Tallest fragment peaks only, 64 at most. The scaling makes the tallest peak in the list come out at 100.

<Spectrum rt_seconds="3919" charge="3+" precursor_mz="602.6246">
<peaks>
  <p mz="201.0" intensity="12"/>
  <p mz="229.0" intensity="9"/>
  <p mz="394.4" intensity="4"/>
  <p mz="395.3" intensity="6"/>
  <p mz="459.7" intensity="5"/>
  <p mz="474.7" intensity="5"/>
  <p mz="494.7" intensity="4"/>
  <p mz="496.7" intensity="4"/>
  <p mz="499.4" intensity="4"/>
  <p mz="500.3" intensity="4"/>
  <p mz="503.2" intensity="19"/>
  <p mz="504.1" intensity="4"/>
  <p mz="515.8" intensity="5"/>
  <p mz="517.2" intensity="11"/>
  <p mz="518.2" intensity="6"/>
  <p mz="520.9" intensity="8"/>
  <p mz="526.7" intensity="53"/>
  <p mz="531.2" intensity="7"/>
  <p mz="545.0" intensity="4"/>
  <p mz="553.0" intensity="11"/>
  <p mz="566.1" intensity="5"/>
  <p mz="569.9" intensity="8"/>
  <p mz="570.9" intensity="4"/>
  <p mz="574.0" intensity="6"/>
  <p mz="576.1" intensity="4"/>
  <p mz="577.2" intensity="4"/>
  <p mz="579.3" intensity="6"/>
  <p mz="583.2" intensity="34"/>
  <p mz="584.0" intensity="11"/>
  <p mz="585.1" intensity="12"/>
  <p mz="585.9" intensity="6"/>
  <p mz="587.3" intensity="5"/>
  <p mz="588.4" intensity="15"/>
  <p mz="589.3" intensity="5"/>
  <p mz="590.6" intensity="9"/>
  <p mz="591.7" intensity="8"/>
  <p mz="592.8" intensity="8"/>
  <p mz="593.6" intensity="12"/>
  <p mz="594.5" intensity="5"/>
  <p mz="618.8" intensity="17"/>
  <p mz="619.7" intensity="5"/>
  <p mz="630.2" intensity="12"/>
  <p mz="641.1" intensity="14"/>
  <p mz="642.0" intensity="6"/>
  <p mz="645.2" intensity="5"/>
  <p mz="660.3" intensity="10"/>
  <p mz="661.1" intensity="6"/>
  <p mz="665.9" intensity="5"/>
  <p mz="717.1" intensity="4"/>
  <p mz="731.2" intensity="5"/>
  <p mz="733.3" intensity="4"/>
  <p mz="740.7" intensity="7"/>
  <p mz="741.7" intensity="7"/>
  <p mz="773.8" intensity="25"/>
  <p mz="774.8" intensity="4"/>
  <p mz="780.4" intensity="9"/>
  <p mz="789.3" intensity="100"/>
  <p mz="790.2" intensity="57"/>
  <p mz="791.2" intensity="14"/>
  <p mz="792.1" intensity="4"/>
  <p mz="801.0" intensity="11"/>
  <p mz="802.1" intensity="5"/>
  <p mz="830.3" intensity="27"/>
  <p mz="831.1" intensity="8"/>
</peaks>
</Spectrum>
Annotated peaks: 789.3 y14^2+, 583.2 y10^2+, 830.3 b15^2+, 773.8 b14^2+, 503.2 y9^2+, 618.8 y11^2+, 588.4 b10^2+, 641.1 b6, 630.2 y6, 201.0 a2, 517.2 y5, 801.0 b7, 229.0 b2, 780.4 y14-H2O^2+, 740.7 y13^2+, 642.0 b6 isotope, 802.1 b7 isotope, 459.7 y8^2+
Shortlist:
1. DLPPFAC[Carbamidomethyl]SQC[Carbamidomethyl]LDAAIK (99%)
Theoretical neutral mass: 1804.8488 Da | Matched intensity: 47% | Precursor neutral mass: 1804.852 Da | Residues whose order the peaks leave open: D1-L2, P4-F5, Q9-C10, D12-A14

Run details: Untargeted LC-MS runs of samples labelled Opuntia (prickly pear cactus), in two groups coded E and EndoR that were acquired on different occasions. Proteins were proteolysed with trypsin. Precursor fragmentation: CID. Low-resolution MS/MS; allow 0.5 m/z on fragment masses.